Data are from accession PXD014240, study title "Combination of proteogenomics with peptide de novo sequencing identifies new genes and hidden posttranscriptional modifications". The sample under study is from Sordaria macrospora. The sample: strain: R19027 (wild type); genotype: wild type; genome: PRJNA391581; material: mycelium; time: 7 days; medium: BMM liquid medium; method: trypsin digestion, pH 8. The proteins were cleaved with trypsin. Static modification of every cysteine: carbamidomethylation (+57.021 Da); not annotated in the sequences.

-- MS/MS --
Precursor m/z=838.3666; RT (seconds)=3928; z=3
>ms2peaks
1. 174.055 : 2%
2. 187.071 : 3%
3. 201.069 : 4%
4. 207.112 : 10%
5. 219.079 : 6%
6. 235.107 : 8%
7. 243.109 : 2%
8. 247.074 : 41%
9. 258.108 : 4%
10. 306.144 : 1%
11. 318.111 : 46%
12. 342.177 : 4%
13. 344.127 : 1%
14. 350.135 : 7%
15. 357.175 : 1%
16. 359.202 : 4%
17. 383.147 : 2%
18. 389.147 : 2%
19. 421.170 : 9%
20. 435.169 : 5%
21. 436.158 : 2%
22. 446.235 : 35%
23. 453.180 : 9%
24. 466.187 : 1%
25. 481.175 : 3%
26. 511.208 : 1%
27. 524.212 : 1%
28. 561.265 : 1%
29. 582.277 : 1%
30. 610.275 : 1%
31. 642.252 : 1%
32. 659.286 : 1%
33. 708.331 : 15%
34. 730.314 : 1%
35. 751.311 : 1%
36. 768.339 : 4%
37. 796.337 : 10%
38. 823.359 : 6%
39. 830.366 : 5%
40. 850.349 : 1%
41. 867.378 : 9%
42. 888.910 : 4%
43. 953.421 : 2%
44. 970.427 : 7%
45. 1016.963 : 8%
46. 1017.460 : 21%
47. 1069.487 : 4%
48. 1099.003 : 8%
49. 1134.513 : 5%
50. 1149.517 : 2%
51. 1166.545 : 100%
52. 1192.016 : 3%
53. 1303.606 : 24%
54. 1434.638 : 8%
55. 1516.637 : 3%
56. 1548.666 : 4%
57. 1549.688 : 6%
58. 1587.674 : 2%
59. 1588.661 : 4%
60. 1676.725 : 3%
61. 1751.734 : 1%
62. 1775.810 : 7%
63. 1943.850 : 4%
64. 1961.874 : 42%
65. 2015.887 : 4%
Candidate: MDAYAGEVQNMHPVFDFDSPSR (high, 99%)
Modifications: none
Elemental formula: C109H157N29O36S2
Calculated monoisotopic mass: 2512.0787 Da
Precursor error: -0.3 ppm
Share of listed intensity explained: 80%
Cleavages seen: 16 of 21
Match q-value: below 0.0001
Source protein: Glucose-methanol-choline oxidoreductase N-terminal domain-containing protein (SMACR_06860, A0A8S8Z9Q7)
Order not shown by the fragments: M1-D2, G6-E7, Q9-N10, P20-R22
Identified fragments: 187.071 = int. DA, 207.112 = int. AY-CO, 219.079 = a2, 235.107 = int. AY, 243.109 = int. QN, 247.074 = b2, 258.108 = int. AGE, 306.144 = int. AYA, 318.111 = b3, 342.177 = y3-NH3, 350.135 = int. DAY, 357.175 = int. EVQ, 359.202 = y3, 383.147 = int. NMH, 421.170 = int. DAYA, 446.235 = y4, 453.180 = a4, 481.175 = b4, 511.208 = int. QNMH, 561.265 = y5, 708.331 = y6, 823.359 = y7, 830.366 = y14-NH3^2+, 970.427 = y8, 1016.963 = y18^2+, 1069.487 = y9, 1149.517 = y10-NH3, 1166.545 = y10, 1303.606 = y11, 1434.638 = y12, 1676.725 = y14, 1775.810 = y15, 1943.850 = y17-H2O, 1961.874 = y17, 2015.887 = y18-NH3